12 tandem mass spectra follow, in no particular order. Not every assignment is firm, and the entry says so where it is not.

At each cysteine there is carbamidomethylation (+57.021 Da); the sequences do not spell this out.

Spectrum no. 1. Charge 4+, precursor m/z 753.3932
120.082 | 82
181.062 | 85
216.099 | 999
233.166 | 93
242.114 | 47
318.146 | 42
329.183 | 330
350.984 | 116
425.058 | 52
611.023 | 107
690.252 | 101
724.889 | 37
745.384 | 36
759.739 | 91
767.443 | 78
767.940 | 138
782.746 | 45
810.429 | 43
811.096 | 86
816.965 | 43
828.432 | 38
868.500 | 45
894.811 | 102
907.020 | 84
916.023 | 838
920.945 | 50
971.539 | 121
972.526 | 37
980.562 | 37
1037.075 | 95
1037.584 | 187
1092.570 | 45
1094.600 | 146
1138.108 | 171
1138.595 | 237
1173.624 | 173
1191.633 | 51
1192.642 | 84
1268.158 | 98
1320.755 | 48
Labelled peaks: y9 at 1092.570, y10 +V at 1191.633, y13++ +TIK at 767.443, y14++ +V at 816.965, y16++ +PT at 916.023, y16+++ at 611.023, y18++ +NQ at 1037.075, y19++ +D at 1094.600, y20++ +S at 1138.108, y21++ +A at 1173.624, y21+++ at 782.746, b2 +SQ at 216.099, b3 +I at 329.183, y16-H2O++ at 907.020, y17-NH3++ at 971.539, F immonium at 120.082, y13++ 13C at 767.940, y18++ 13C at 1037.584, y10 13C at 1192.642
What it could be:
- SQIFSTASDNQPTVTIKVYEGERPLTK selected as M+1, probability 0.80
- SQIFSTASDN(+0.98)QPTVTIKVYEGERPLTK, probability 0.05
Observed mass: 3009.544 Da (M+1 peak)

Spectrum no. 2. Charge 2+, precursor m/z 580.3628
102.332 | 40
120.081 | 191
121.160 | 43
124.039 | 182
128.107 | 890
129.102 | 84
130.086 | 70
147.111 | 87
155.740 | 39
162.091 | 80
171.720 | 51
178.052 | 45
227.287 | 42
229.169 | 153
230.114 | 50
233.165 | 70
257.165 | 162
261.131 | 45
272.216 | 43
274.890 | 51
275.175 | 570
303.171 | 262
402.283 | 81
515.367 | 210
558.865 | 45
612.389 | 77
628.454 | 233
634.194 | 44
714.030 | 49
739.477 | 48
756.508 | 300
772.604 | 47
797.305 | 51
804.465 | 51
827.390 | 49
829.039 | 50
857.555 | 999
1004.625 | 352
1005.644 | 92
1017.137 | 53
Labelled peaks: y1 +K at 147.111, y3 +RV at 402.283, y4 +L at 515.367, y5 +I at 628.454, y6 +Q at 756.508, y7 +T at 857.555, y8 +F at 1004.625, b2 +(+42.01)-LF at 303.171, y1-H2O at 129.102, y1-NH3 at 130.086, y6-NH3 at 739.477, a1 at 128.107, a2 at 275.175, int. TQ at 230.114, F immonium at 120.081
What it could be:
- (+42.01)-LFTQILRVK, probability 0.99
Observed mass: 1158.711 Da
Order not shown by the fragments: R7-V8

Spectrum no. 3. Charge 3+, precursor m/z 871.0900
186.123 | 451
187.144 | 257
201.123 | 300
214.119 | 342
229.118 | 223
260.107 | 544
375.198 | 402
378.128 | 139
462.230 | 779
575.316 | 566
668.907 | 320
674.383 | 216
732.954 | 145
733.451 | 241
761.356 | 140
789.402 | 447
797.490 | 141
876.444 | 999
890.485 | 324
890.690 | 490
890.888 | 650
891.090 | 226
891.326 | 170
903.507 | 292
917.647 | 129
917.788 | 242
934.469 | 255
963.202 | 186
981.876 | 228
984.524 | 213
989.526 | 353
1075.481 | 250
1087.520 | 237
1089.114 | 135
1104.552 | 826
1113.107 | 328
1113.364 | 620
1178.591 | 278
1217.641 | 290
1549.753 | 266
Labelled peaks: y4 at 375.198, y5 +S at 462.230, y6 +L at 575.316, y7 +V at 674.383, y8 +D at 789.402, y9 +S at 876.444, y10 +L at 989.526, y11 +D at 1104.552, y12 +I at 1217.641, b2 +NV at 214.119, b9 at 934.469, y11-NH3 at 1087.520, b7-NH3 at 761.356, a2 at 186.123, int. SI at 201.123, int. ID at 229.118
What it could be:
- NVYNSSIGVQSDEIDLSDVLSGNGK selected as M+1, probability 0.90
Observed mass: 2610.248 Da (M+1 peak)
Order not shown by the fragments: N1-V2, Y3-V9, Q10-E13, G22-K25

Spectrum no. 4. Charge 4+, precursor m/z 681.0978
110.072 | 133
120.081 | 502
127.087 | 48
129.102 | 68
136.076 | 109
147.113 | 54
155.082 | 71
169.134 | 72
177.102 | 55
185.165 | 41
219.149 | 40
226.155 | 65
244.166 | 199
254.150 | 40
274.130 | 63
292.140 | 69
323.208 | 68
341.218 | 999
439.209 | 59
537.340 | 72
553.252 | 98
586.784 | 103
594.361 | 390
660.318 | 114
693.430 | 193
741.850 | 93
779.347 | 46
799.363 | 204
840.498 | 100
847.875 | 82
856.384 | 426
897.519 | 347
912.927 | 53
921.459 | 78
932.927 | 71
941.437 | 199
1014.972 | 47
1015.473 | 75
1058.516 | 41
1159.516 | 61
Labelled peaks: y1 +K at 147.113, y2 +P at 244.166, y3 +P at 341.218, y5 +PV at 537.340, y6 +G at 594.361, y7 +V at 693.430, y8 +F at 840.498, y9 +G at 897.519, b2 +GP at 155.082, b3 +H at 292.140, b4 +F at 439.209, b5 +N at 553.252, b9 at 921.459, b10 +H at 1058.516, b11++ +N at 586.784, b12++ +F at 660.318, b13++ +Y at 741.850, b14++ +D at 799.363, b15++ +N at 856.384, b16++ +I at 912.927, b17++ +G at 941.437, b18++ +F at 1014.972, y1-H2O at 129.102, y2-H2O at 226.155, y3-H2O at 323.208, b3-H2O at 274.130, b15-NH3++ at 847.875, b17-NH3++ at 932.927, a2 at 127.087, int. VGP at 254.150, H immonium at 110.072, F immonium at 120.081, Y immonium at 136.076, b18++ 13C at 1015.473
What it could be:
- GPHFNPSAIHNFYDNIGFVGPVPPK, probability 0.99
Observed mass: 2720.362 Da
Order not shown by the fragments: G1-P2, P6-I9, P21-V22

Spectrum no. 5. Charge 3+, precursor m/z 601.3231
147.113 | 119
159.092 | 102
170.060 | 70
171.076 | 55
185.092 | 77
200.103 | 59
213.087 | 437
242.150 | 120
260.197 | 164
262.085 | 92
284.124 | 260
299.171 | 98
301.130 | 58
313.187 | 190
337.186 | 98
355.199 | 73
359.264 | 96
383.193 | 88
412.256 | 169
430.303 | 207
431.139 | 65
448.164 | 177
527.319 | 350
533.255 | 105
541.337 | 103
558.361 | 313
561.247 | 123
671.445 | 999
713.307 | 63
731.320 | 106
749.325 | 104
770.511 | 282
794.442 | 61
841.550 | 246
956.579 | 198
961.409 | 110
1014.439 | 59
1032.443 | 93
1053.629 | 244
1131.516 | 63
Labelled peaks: y1 +K at 147.113, y2 +I at 260.197, y3 +V at 359.264, y4 +A at 430.303, y5 +Q at 558.361, y6 +L at 671.445, y7 +V at 770.511, y8 +A at 841.550, y9 +D at 956.579, y10 +P at 1053.629, y10++ at 527.319, b3 +WGG at 301.130, b4 +M(+15.99) at 448.164, b5 +I at 561.247, b7 +ST at 749.325, b9 +PD at 961.409, b10 +A at 1032.443, b11 +V at 1131.516, y5-NH3 at 541.337, b7-H2O at 731.320, b10-H2O at 1014.439, a5 at 533.255, int. PD-CO at 185.092, int. QA at 200.103, int. PD at 213.087, int. LQ at 242.150, int. GGM(+15.99) at 262.085, int. PDA at 284.124, int. QAV at 299.171, int. LQA at 313.187, int. PDAV at 383.193, int. AVLQ at 412.256, W immonium at 159.092
What it could be:
- WGGM(+15.99)ISTPDAVLQAVIK, probability 0.99
Observed mass: 1800.947 Da
Order not shown by the fragments: W1-G3, S6-T7

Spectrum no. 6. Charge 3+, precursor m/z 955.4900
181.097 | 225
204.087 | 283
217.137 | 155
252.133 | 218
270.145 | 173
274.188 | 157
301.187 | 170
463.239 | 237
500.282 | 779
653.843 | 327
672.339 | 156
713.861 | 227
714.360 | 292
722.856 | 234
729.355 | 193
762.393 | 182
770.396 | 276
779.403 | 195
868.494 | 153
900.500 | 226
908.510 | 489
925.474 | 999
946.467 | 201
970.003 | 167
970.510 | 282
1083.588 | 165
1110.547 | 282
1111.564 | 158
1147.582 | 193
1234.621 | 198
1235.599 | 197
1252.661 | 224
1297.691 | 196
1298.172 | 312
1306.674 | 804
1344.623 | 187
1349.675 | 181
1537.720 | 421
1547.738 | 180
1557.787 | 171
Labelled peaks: y2 +VR at 274.188, y4 +PE at 500.282, y6 +GD at 672.339, y7 +G at 729.355, y9 +PV at 925.474, y9++ at 463.239, y11 +GQ at 1110.547, y13 +PV at 1306.674, y13++ at 653.843, b3 +PTA at 270.145, b15++ at 722.856, b16 +L at 1557.787, b16++ at 779.403, b20++ at 970.003, y23-H2O++ at 1147.582, b2-H2O at 181.097, b3-H2O at 252.133, b15-H2O++ at 713.861, b15-NH3++ at 714.360, b16-H2O++ at 770.396, b20++ 13C at 970.510
What it could be:
- PTAPNAQTPSHLGATLPVGQPVGGDPEVR selected as M+1, probability 0.90
Observed mass: 2863.448 Da (M+1 peak)
Order not shown by the fragments: P1-A3, P4-T15, P17-V18, G19-Q20, P21-V22, G24-D25, P26-E27, V28-R29

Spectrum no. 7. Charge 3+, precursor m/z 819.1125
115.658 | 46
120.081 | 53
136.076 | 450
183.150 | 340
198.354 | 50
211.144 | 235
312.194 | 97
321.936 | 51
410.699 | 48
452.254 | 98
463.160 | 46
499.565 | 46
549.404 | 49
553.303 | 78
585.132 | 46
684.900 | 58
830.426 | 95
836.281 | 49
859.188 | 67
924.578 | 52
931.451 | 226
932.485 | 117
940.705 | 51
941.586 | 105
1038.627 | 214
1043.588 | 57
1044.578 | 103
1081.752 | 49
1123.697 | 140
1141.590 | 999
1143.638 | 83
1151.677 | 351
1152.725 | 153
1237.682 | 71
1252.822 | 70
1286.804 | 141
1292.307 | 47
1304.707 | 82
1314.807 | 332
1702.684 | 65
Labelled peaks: y4 at 452.254, y5 +T at 553.303, y8 +TNY at 931.451, y10 +PL at 1141.590, b2 +PL at 211.144, b3 +T at 312.194, b10 at 1151.677, a2 at 183.150, F immonium at 120.081, Y immonium at 136.076
What it could be:
- PLTLERTINLYPLTNYTFGTK, probability 0.90
Observed mass: 2454.316 Da
Order not shown by the fragments: P1-L2, L4-L10, P12-L13, T14-Y16, F18-K21

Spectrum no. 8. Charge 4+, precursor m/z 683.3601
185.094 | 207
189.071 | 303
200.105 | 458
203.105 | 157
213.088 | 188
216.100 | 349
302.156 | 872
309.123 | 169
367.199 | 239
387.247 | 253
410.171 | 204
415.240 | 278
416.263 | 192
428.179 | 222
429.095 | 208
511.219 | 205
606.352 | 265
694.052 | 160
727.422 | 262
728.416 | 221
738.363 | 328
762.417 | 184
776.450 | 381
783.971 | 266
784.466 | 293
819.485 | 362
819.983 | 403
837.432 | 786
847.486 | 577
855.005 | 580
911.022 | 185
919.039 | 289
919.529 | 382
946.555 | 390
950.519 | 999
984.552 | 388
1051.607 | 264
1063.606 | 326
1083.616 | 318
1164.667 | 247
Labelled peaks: y11 at 1083.616, y14++ +LEK at 727.422, y15++ +L at 783.971, y16++ +A at 819.485, y17++ +A at 855.005, y18++ +Q at 919.039, y19++ +M at 984.552, b2-H2O at 213.088, a2 at 203.105, y15++ 13C at 784.466, y16++ 13C at 819.983
What it could be:
- ETN(+0.98)TTSQMQAALLEKLVGGQAGLGRR, probability 0.35
- ETNTTSQ(+0.98)MQAALLEKLVGGQAGLGRR, probability 0.30
- ETNTTSQMQAALLEKLVGGQAGLGRR selected as M+1, probability 0.25
Observed mass: 2729.411 Da

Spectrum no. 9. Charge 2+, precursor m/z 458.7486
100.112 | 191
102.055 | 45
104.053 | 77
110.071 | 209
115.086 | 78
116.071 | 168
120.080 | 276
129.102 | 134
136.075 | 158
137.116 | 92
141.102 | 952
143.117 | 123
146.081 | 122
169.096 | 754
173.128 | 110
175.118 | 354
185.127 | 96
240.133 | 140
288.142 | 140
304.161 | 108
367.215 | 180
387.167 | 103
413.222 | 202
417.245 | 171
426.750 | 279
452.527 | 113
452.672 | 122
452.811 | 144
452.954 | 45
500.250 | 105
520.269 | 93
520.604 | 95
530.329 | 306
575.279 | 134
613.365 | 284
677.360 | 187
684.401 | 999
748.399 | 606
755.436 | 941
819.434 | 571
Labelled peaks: y1 +R at 175.118, y2 +E at 304.161, y3 +I at 417.245, y4 +L at 530.329, y5 +M(+15.99) at 677.360, y6 +A at 748.399, y7 +A at 819.434, b2 +PA at 169.096, b3 +A at 240.133, b4 +M(+15.99) at 387.167, b5 +L at 500.250, y5-CH4SO at 613.365, y6-CH4SO at 684.401, y7-CH4SO at 755.436, a2 at 141.102, precursor-CH4SO++ at 426.750, E immonium at 102.055, M immonium at 104.053
What it could be:
- PAAM(+15.99)LIER, probability 0.99
Observed mass: 915.483 Da
Order not shown by the fragments: none

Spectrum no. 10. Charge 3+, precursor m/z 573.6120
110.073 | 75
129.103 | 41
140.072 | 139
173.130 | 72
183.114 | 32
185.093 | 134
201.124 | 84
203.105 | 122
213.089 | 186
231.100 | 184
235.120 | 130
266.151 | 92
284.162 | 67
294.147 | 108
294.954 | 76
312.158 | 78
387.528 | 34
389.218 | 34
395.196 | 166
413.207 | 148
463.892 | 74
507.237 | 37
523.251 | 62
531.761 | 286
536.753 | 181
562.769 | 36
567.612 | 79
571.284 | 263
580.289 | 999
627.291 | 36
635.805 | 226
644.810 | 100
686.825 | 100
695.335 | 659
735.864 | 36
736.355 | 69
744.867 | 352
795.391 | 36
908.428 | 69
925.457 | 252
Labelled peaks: y3 +NQK at 389.218, y8 at 925.457, y9++ +H at 531.761, y10++ +P at 580.289, y11++ +E at 644.810, y12++ +T at 695.335, y12+++ at 463.892, y13++ +V at 744.867, y14++ +T at 795.391, b2 +ET at 231.100, y1-H2O at 129.103, y8-NH3 at 908.428, y9-NH3++ at 523.251, y10-H2O++ at 571.284, y11-H2O++ at 635.805, y12-NH3++ at 686.825, y13-H2O++ at 735.864, y13-NH3++ at 736.355, b2-H2O at 213.089, b3-H2O at 312.158, b4-H2O at 413.207, a2 at 203.105, precursor-H2O+++ at 567.612, int. TV-CO at 173.130, int. TV-H2O at 183.114, int. TV at 201.124, int. PH at 235.120, H immonium at 110.073
What it could be:
- ETVTEPHGEVNHNQK, probability 0.99
Observed mass: 1717.814 Da
Order not shown by the fragments: G8-H12, N13-K15

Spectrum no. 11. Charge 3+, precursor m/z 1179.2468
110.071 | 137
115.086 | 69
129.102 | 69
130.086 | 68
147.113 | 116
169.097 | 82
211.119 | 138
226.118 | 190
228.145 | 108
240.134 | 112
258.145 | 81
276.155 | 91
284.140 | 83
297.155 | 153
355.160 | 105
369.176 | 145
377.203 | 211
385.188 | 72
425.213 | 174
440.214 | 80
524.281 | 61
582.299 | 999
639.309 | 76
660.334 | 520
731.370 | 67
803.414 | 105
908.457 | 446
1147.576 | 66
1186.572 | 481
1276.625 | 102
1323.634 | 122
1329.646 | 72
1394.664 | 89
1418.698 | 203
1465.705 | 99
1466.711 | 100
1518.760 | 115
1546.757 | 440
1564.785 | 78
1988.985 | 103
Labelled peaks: y1 +K at 147.113, y2 +E at 276.155, y3 +T at 377.203, y5 +PW at 660.334, y6 +A at 731.370, y10 at 1186.572, y11 +H at 1323.634, y12 +A at 1394.664, y13 +A at 1465.705, y14 +V at 1564.785, y18 at 1988.985, b2 +AR at 228.145, b6 at 582.299, b10 at 908.457, b13 +PAA at 1147.576, b14 +E at 1276.625, b16 +AA at 1418.698, b17 +Q at 1546.757, y1-H2O at 129.102, y1-NH3 at 130.086, y2-H2O at 258.145, b2-NH3 at 211.119, b15-H2O at 1329.646, a17 at 1518.760, int. PA at 169.097, int. QP at 226.118, int. PAA at 240.134, int. PW at 284.140, int. AQP at 297.155, int. PEQ at 355.160, int. PAAE at 369.176, int. PWT at 385.188, int. AQPQ at 425.213, int. PAAEA at 440.214, int. PQAQV at 524.281, H immonium at 110.071, y13 13C at 1466.711
What it could be:
- ARPAADPTGAPAAEAAQPQAQVAAHPEQTAPWTEK selected as M+1, probability 0.75
- ARPAADPTGAPAAEAAQPQAQ(+0.98)VAAHPEQTAPWTEK, probability 0.10
- ARPAADPTGAPAAEAAQPQ(+0.98)AQVAAHPEQTAPWTEK, probability 0.05
Observed mass: 3534.719 Da (M+1 peak)

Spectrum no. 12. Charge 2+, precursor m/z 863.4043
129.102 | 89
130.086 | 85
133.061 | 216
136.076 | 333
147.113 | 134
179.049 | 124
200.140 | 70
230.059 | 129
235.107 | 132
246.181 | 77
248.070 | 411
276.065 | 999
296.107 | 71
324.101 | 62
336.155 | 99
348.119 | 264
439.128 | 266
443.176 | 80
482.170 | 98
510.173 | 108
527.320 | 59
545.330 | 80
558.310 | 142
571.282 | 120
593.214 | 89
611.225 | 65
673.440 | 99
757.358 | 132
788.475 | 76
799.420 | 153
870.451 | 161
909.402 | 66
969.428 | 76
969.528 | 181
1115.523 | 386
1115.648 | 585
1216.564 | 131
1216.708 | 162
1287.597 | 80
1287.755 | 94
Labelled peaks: y1 +K at 147.113, y2 +V at 246.181, y5 +ADL at 545.330, b2 +N(+0.98)C at 276.065, b3 +Y at 439.128, y1-H2O at 129.102, y1-NH3 at 130.086, y5-H2O at 527.320, a2 at 248.070, int. KA at 200.140, int. YA at 235.107, int. CY-CO at 296.107, int. CY at 324.101, int. YAT at 336.155, int. PTED at 443.176, Y immonium at 136.076
What it could be:
- N(+0.98)CYATPTEDKADLVK, probability 0.99
Observed mass: 1724.794 Da
Order not shown by the fragments: N1-C2, A4-K10, A11-L13

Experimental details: The material is from Homo sapiens. The proteins had been digested by trypsin. Spectra were acquired by HCD fragmentation.